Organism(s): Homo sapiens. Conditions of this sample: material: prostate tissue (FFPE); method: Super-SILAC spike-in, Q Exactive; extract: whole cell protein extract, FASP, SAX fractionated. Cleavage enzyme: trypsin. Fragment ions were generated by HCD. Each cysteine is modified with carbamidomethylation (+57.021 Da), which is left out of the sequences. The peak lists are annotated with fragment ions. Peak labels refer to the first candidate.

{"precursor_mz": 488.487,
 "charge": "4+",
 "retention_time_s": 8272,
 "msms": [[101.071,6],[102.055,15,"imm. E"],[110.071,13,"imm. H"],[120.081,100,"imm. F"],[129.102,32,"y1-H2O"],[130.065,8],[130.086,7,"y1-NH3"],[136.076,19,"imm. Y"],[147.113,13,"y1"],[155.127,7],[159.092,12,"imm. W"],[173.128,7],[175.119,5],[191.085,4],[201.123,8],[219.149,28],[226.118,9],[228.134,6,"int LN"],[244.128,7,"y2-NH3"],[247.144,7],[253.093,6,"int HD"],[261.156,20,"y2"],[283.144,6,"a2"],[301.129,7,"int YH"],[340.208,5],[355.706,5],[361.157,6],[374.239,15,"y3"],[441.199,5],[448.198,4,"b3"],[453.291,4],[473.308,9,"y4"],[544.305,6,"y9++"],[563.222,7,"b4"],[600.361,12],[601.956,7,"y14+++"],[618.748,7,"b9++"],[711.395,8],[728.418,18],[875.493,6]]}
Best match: FYHDWN(+0.98)DKEIEVLNK (firm, 98%)
Modifications: deamidation on N6
Molecular formula: C90H127N21O28
Calculated mass: 1949.9159 Da
Explained intensity: 67%
Bond coverage: 9 of 14
Source protein: Obg-like ATPase 1 (OLA1, Q9NTK5)
Residues: 202-216
Protein's organism: Homo sapiens
Neutral mass: 1949.919 Da
Order not shown by the fragments: Y2-H3, W5-N6, D7-E9, I10-E11